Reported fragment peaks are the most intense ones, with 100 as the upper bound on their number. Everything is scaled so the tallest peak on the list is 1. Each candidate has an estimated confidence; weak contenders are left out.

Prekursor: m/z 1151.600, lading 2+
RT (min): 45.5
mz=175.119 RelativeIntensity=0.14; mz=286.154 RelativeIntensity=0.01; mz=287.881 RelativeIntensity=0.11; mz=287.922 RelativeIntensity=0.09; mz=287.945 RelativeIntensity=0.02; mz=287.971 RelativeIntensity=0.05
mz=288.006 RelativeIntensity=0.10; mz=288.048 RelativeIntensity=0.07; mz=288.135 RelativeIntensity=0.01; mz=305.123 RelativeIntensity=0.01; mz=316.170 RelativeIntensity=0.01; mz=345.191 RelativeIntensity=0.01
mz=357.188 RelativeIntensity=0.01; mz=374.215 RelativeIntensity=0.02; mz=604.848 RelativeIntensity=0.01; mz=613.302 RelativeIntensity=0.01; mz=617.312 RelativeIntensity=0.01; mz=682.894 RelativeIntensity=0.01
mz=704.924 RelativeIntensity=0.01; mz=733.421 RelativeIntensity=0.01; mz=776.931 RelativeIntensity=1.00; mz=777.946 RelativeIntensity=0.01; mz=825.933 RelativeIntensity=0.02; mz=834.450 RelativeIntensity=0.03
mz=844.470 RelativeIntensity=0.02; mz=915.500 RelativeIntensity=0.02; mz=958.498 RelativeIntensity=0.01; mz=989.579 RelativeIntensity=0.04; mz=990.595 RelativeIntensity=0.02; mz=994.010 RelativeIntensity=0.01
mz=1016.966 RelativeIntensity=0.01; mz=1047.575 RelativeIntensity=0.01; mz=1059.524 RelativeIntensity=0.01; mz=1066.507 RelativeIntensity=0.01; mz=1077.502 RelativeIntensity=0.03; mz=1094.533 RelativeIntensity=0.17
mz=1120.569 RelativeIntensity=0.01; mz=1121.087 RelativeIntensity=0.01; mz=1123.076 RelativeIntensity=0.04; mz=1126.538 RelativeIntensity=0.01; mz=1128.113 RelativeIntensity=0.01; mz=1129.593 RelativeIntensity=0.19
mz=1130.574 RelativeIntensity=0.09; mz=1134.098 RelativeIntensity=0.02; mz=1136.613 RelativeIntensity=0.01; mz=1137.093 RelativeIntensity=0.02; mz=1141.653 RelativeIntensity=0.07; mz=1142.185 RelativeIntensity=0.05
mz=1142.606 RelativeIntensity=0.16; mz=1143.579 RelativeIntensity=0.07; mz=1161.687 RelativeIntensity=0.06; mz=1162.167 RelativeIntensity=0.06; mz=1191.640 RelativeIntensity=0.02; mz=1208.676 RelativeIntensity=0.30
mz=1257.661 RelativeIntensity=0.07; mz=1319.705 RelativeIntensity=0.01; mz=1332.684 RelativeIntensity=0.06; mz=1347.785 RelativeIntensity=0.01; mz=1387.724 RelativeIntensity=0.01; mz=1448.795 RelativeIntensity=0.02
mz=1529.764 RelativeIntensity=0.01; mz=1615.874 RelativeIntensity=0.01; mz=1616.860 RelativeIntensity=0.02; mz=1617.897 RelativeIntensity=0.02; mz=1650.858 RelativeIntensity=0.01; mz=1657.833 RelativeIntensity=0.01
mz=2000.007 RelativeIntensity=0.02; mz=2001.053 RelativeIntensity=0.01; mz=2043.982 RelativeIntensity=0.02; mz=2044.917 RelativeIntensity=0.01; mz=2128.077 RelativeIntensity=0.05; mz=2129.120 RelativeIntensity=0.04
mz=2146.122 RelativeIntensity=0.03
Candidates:
#1 IAMATFDSTRPPVAAGATGLAQR (prob. 0.99)
Mods: none; Backbone bonds with an ion: 15 of 22; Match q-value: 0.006; Order taken from the database: I1-A2, T5-F6, P11-V13, G16-A17, T18-L20
Peak assignments: 175.119 = y1, 286.154 = y2-NH3, 316.170 = b3, 345.191 = internal STR, 357.188 = y3-NH3, 374.215 = y3, 604.848 = y13++, 617.312 = b6-H2O, 682.894 = y14++, 733.421 = y15++, 776.931 = y16++, 825.933 = y17-NH3++, 834.450 = y17++, 844.470 = y9, 915.500 = y10, 958.498 = y19++, 994.010 = y20++, 1059.524 = y21++, 1077.502 = b10-NH3, 1094.533 = b10, 1142.606 = p-H2O++, 1191.640 = y13-NH3, 1208.676 = y13, 1387.724 = b13, 1448.795 = y15-NH3, 1529.764 = b15, 1650.858 = y17-NH3, 1657.833 = b17, 2000.007 = b21, 2128.077 = b22

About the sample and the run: Species: Psylliodes chrysocephalus. Sample details: material: whole body, adult females (pool of 4). Digestion protease: trypsin. Run on Q Exactive, fragmented with HCD.